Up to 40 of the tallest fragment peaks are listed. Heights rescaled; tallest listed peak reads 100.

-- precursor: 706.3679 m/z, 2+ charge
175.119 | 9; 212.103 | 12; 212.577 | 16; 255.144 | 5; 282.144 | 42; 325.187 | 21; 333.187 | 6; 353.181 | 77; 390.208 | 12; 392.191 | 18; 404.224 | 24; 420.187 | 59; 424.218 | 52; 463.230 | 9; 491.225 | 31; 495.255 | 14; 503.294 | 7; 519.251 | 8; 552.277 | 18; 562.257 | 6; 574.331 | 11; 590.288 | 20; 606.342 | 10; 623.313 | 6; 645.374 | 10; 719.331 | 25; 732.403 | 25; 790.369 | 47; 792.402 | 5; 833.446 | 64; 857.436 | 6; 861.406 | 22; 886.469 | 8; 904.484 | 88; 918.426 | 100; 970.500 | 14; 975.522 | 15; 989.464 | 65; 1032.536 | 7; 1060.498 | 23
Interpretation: QPGPGAATSAALGGTR, 99%
Mods: none
Monoisotopic mass: 1410.7215 Da
Mass error: -0.2 ppm
Bond coverage: 11 of 15
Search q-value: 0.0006
Source protein: ENTH domain-containing protein (CHLRE_09g393136v5, A0A2K3DEC1)
Residues whose order the peaks leave open: Q1-P4, G14-T15
Labelled peaks: y1 at 175.119, internal-GPG at 212.103, a3 at 255.144, y3 at 333.187, y4 at 390.208, b5-NH3 at 420.187, b6-NH3 at 491.225, y5 at 503.294, b7-NH3 at 562.257, y6 at 574.331, y7 at 645.374, y8 at 732.403, y9 at 833.446, y10-H2O at 886.469, y10 at 904.484, y11 at 975.522, y12 at 1032.536

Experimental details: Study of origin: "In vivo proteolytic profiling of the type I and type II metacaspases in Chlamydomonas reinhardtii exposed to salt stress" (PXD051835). The sample is from Chlamydomonas reinhardtii. Digestion: trypsin. The data come from Q Exactive HF.